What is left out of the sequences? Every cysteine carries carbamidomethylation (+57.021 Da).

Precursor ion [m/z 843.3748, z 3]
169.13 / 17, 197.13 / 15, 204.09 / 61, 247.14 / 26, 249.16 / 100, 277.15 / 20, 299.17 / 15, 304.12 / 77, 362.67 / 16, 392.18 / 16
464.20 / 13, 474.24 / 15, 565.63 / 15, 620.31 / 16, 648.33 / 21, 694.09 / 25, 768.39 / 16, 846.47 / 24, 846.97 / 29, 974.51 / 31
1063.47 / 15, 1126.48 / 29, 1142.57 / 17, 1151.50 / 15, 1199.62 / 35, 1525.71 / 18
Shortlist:
  LYDEDDLDRLEQMEDSEGTVR - 0.60
Precursor neutral mass: 2527.103 Da
Fragment annotation: 249.16 -> a2, 277.15 -> b2, 392.18 -> b3, 648.33 -> y6, 1126.48 -> y19 2+, 1151.50 -> y10

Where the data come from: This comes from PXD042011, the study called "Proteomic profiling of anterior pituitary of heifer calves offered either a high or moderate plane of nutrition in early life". The sample derives from Bos taurus. Cleavage enzyme: trypsin. Setup: Q Exactive HF, HCD.